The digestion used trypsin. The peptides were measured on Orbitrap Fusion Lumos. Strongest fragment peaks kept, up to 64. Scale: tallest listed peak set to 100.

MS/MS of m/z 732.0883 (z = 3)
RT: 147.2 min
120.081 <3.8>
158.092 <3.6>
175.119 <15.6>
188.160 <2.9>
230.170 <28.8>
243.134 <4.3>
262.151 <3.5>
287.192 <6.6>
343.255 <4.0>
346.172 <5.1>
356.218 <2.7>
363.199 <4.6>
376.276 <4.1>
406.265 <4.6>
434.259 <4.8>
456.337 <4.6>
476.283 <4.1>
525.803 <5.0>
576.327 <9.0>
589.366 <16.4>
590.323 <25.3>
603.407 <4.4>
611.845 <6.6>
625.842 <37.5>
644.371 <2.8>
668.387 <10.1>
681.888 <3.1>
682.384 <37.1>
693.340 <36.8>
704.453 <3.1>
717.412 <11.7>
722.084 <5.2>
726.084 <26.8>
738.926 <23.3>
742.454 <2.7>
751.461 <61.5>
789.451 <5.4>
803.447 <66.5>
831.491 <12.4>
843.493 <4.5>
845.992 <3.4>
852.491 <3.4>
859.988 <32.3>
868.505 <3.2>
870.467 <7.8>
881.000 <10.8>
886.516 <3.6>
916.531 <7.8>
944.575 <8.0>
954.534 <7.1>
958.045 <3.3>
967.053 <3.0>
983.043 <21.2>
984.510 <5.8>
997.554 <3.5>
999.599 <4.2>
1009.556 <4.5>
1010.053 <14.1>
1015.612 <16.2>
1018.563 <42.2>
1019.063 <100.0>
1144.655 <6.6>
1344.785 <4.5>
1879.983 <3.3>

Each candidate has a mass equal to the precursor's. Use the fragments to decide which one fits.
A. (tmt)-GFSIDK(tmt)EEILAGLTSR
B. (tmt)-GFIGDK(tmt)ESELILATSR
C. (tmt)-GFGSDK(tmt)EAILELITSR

(tmt)-GFGSDK(tmt)EAILELITSR, labeled C. The counts of b and y ions that match are 13 for A, 9 for B and 25 for C.

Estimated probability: 99%
Peak annotations:
- 175.119: y1
- 262.151: y2
- 363.199: y3
- 476.283: y4
- 589.366: y5
- 831.491: y7
- 944.575: y8
- 1015.612: y9
- 1144.655: y10
- 751.461: y11++
- 852.491: y13++
- 881.000: y14++
- 954.534: y15++
- 287.192: b1
- 434.259: b2
- 693.340: b5
- 525.803: b6++
- 590.323: b7++
- 625.842: b8++
- 682.384: b9++
- 738.926: b10++
- 803.447: b11++
- 859.988: b12++
- 916.531: b13++
- 967.053: b14++
- 158.092: y1-NH3
- 346.172: y3-NH3
- 742.454: y11-H2O++
- 843.493: y13-H2O++
- 958.045: b14-H2O++
- 406.265: a2
- 726.084: precursor-H2O+++
- 243.134: int(LE)
- 356.218: int(ILE)
- 120.081: F immonium
- 230.170: cleaved tag